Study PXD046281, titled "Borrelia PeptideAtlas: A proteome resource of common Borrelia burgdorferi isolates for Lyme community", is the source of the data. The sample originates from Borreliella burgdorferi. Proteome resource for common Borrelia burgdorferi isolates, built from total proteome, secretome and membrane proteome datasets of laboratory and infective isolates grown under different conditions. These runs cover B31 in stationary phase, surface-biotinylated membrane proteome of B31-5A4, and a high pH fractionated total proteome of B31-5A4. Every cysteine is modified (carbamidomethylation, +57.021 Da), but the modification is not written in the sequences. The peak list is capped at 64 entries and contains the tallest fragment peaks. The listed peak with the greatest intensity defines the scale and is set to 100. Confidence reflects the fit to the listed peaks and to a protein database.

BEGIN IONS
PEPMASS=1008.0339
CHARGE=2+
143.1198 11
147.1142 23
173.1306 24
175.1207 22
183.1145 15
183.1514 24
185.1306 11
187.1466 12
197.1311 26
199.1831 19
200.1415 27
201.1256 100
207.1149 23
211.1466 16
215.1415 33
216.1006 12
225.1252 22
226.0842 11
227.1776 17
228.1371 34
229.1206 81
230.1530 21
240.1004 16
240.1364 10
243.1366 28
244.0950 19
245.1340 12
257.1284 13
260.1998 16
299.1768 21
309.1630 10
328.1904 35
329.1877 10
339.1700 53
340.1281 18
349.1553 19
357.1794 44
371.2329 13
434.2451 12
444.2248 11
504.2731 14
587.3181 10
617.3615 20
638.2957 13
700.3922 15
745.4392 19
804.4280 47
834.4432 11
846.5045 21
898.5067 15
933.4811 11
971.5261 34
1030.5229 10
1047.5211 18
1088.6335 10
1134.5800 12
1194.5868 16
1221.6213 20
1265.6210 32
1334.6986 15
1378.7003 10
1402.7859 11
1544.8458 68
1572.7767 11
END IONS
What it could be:
1) ELNIPILSYPEALGELSR picked at isotope +1: very likely
Formula: C91H148N22O29; Monoisotopic mass: 2013.0783 Da; Matched intensity: 26%; Bonds covered: 8 of 17; Observed mass: 2014.053 Da (M+1 peak)
Assigned peaks: 175.1207 [y1]; 971.5261 [y9]; 1134.5800 [y10]; 1221.6213 [y11]; 1334.6986 [y12]; 1544.8458 [y14]; 243.1366 [b2]; 357.1794 [b3]; 225.1252 [b2-H2O]; 339.1700 [b3-H2O]; 215.1415 [a2]; 329.1877 [a3]